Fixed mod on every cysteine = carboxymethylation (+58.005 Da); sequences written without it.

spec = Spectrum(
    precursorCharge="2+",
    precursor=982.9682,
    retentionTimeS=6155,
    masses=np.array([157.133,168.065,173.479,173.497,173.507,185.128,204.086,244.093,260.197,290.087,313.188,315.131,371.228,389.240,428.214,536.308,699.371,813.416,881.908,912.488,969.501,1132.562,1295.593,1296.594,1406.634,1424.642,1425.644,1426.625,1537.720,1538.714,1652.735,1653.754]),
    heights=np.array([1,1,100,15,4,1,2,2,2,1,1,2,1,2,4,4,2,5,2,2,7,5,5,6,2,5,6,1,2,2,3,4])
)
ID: IAQDLEM[Dioxidation]YGVNYFEIK [probable, 90%]
Explained intensity: 35%
Cleavages seen: 13 of 15
Measured neutral mass: 1963.922 Da
Stretches of unproven order: I1-A2, I15-K16
Assigned peaks: 157.133 (a2); 185.128 (b2); 260.197 (y2); 313.188 (b3); 315.131 (int AQD); 371.228 (y3-H2O); 389.240 (y3); 428.214 (b4); 536.308 (y4); 699.371 (y5); 813.416 (y6); 881.908 (y14-H2O++); 912.488 (y7); 969.501 (y8); 1132.562 (y9); 1295.593 (y10); 1296.594 (y10 13C); 1406.634 (y11-H2O); 1424.642 (y11); 1425.644 (y11 13C); 1537.720 (y12); 1538.714 (y12 13C); 1652.735 (y13)

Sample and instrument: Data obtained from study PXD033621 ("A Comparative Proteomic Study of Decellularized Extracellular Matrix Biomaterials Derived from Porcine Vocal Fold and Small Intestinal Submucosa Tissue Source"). The sample was prepared from Sus scrofa. Sample conditions: material: small intestinal submucosa; treatment: decellularized (commercial). The protease here was trypsin. Instrument = Orbitrap Fusion.